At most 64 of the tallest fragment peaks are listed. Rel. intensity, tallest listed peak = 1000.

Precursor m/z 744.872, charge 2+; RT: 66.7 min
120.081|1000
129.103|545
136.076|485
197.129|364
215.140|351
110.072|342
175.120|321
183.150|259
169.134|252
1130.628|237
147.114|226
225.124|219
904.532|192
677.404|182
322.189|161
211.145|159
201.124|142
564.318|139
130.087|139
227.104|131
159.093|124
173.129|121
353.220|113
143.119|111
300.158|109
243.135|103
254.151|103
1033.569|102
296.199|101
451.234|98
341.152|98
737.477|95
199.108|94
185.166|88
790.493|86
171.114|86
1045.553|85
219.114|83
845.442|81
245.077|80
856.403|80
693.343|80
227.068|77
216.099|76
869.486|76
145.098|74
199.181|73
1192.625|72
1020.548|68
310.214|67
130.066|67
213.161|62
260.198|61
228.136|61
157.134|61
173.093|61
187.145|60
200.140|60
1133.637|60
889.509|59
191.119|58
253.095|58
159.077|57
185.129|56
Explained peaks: 175.12: y(1) +R; 322.19: y(2) +F; 451.23: y(3) +E; 564.32: y(4) +L; 677.40: y(5) +L; 790.49: y(6) +L; 904.53: y(7) +N; 1033.57: y(8) +E; 1130.63: y(9) +P; 245.08: b(2) +ED; 227.07: b(2)-H2O; 120.08: imm. F
First choice: EDNPENLLLEFR (99%)
Mods: none
Calculated monoisotopic mass: 1487.7256 Da
Matched intensity: 28%
Backbone bonds with an ion: 10 of 11
Measured neutral mass: 1487.729 Da

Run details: Proteolysis was carried out with trypsin. Fragmentation type: HCD.